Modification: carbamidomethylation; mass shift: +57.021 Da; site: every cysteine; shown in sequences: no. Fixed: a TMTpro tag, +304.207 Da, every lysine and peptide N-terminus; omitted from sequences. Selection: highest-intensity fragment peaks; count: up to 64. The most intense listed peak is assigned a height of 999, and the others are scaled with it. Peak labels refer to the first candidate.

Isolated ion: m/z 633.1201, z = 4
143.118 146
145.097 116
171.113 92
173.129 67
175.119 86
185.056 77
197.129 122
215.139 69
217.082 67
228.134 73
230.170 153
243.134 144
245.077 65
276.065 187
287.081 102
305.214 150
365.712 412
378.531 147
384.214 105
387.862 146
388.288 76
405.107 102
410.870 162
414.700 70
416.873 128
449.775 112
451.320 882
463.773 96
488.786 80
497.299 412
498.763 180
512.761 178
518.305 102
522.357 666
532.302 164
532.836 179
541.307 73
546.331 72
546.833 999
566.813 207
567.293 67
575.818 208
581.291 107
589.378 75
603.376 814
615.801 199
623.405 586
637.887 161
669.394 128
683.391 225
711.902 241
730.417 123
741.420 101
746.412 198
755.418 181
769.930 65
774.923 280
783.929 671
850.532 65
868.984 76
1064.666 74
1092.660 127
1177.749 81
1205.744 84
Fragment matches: int VA-CO (143.118), int VA (171.113), int LT-H2O (197.129), int LT (215.139), int QV (228.134), cleaved tag (305.214), y1+ (451.320), b6-NH3++ (488.786), b6++ (497.299), y2+ (522.357), b7++ (546.833), b8++ (603.376), y3+ (623.405), b9++ (683.391), b10++ (711.902), b11-H2O++ (746.412), b11++ (755.418), b12-H2O++ (774.923), b12++ (783.929), y6+ (850.532), b14++ (868.984), a7+ (1064.666), b7+ (1092.660), a8+ (1177.749), b8+ (1205.744)
Interpretation: HRPQVAVICGSGLGGLTAK
Match confidence: 99%
Modifications: only the fixed ones | Monoisotopic mass: 2528.4506 Da | Mass error: +0.3 ppm | Matched intensity: 60% | Backbone bonds with an ion: 12 of 18 | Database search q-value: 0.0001 | Protein: Purine nucleoside phosphorylase (Pnp, P85973) | Protein's organism: Rattus norvegicus

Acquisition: The sample was obtained from Rattus norvegicus. The sample: strain: Wistar (RjHan:WI), male; material: liver; fraction: 2. Protease: trypsin. Fragmentation was carried out by HCD, with Q Exactive HF as the instrument.